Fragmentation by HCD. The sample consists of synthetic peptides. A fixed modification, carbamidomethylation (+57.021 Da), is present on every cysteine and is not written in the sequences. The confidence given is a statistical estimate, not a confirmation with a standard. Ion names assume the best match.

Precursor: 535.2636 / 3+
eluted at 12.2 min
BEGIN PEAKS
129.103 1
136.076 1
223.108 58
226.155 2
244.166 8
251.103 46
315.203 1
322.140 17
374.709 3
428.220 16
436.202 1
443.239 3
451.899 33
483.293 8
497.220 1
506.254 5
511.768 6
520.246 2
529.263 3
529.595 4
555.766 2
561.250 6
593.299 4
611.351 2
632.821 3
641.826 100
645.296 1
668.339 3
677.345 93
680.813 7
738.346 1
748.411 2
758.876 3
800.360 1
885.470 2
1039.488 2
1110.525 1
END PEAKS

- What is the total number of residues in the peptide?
  Residue count: 14.

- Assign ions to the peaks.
  244.166,y2+
315.203,y3+
483.293,y5+
611.351,y6+
748.411,y7+
374.709,y7++
885.470,y8+
443.239,y8++
511.768,y9++
593.299,y10++
641.826,y11++
428.220,y11+++
677.345,y12++
451.899,y12+++
758.876,y13++
506.254,y13+++
251.103,b2+
322.140,b3+
497.220,b8++
561.250,b9++
645.296,b11++
680.813,b12++
129.103,y1-H2O+
226.155,y2-H2O+
223.108,a2+
529.263,precursor-H2O+++
800.360,internal PYHHHQ
136.076,immonium Y
529.595,precursor-H2O+++ iso1

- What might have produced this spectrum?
  #1 SYAPYHHHQPAAPK | very high, 99%